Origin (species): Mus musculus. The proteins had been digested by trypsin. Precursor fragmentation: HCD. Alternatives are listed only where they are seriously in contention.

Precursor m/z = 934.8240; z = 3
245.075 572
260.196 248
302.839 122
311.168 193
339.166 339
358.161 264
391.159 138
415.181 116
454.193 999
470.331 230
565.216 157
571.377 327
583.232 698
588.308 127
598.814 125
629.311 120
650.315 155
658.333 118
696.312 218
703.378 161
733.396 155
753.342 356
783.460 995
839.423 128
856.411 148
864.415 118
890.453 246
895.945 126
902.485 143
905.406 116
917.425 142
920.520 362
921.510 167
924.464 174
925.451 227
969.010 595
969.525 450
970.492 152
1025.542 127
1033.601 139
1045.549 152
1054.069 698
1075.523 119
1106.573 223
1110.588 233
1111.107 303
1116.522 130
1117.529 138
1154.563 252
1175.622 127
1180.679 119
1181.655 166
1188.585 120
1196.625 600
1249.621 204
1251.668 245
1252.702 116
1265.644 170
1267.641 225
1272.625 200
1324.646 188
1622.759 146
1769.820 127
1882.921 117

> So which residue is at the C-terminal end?
Lysine, K.

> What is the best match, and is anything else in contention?
[Gln->pyro-Glu]-QNLDELGIGTYHNIAFIHPDTPIIK (0.99)

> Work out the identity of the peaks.
m/z 245.075: internal DE
m/z 260.196: y2
m/z 311.168: a3
m/z 339.166: b3
m/z 358.161: internal LDE
m/z 415.181: internal DELG
m/z 454.193: b4
m/z 470.331: y4
m/z 565.216: b5-H2O
m/z 571.377: y5
m/z 583.232: b5
m/z 696.312: b6
m/z 753.342: b7
m/z 783.460: y7
m/z 920.520: y8
m/z 969.010: y17 2+
m/z 1025.542: y18 2+
m/z 1033.601: y9
m/z 1045.549: y19-NH3 2+
m/z 1054.069: y19 2+
m/z 1110.588: y20 2+
m/z 1116.522: b20 2+
m/z 1180.679: y10
m/z 1622.759: b15
m/z 1769.820: b16
m/z 1882.921: b17

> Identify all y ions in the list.
y2, y4, y5, y7, y8, y9, y10, y17, y18, y19 and y20.

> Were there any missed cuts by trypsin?
Zero missed sites.

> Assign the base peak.
mz=454.193; ion=b4; description=the first 4 residues (QNLD), charge 1+